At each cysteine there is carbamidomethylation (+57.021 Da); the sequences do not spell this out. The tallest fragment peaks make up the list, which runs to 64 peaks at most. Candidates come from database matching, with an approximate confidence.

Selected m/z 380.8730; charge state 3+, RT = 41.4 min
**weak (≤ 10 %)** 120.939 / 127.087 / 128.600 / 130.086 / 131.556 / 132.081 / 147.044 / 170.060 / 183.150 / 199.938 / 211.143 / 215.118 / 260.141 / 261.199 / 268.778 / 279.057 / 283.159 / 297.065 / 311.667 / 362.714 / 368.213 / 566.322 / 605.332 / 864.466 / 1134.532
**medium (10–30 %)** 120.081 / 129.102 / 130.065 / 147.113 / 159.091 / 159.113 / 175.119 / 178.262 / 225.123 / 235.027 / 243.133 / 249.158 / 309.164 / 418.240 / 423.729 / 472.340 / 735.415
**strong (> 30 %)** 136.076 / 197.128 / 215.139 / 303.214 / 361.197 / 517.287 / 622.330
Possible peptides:
1) YIEIGFDKR (high)
Modifications: none
Elemental formula: C53H81N13O15
Calculated mass: 1139.5975 Da
Error: -0.3 ppm
Explained intensity: 52%
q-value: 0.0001
Protein: Unconventional myosin-Va (Myo5a, Q99104)
Protein positions: 223-231
Protein's organism: Mus musculus
Measured neutral mass: 1139.597 Da
Order not shown by the fragments: Y1-I2
Fragment matches: y1 175.12; y2 303.21; y3 418.24; y4^2 283.16; y5 622.33; y5^2 311.67; y6 735.42; y6^2 368.21; y7 864.47; y7-H2O^2 423.73; a2 249.16; internal IE-CO 215.14; internal IE-H2O 225.12; internal IE 243.13; Imm-F 120.08; Imm-Y 136.08

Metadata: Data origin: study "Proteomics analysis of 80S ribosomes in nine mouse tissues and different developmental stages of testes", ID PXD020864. Sample source (organism): Mus musculus. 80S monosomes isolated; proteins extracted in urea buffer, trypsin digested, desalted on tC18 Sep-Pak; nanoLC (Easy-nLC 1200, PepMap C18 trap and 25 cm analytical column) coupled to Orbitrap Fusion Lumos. Sample details: material: brain; time: adult; extract: 80S ribosome (monosome) proteins. The proteins underwent trypsin digestion. MS2 spectra: HCD, acquired on Orbitrap Fusion Lumos.